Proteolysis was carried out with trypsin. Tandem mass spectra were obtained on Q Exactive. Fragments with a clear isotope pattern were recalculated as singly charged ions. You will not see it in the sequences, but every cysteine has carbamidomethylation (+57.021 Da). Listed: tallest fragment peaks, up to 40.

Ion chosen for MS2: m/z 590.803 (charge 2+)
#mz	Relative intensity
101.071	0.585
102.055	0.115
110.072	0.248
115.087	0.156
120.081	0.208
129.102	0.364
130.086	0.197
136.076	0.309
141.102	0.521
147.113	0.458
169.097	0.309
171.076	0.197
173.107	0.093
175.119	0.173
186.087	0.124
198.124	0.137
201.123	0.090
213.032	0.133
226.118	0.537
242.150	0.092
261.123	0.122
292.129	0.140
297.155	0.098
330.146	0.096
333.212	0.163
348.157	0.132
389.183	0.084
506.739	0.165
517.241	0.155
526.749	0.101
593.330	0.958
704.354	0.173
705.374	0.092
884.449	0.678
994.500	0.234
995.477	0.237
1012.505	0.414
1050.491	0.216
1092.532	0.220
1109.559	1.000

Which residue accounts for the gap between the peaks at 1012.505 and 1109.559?
Taking the difference yields 97.054, in agreement with proline (P), residue mass 97.053.

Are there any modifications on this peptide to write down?
None to report.

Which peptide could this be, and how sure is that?
APQYQPYSVK (high)

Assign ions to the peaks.
y9 1109.559; y5 593.330; y7 884.449; Imm-Q 101.071; internal-PQ 226.118; a2 141.102; y1 147.113; y8 1012.505; y1-H2O 129.102; Imm-Y 136.076; b2 169.097; y8-NH3 995.477; y8-H2O 994.500; y9-NH3 1092.532; y1-NH3 130.086; y6-NH3 704.354; y3 333.212; internal-PQYQ 517.241; internal-QY 292.129; internal-PQ-CO 198.124; internal-PYS 348.157; internal-PY 261.123; b3 297.155; internal-PYS-H2O 330.146; internal-PQY 389.183

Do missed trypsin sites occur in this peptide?
Zero.

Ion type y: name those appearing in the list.
y1, y3, y5, y7, y8 and y9.

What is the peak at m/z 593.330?
What appears at m/z 593.330 is y5, namely the last 5 residues (PYSVK), charge 1+.

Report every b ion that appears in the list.
b2 and b3.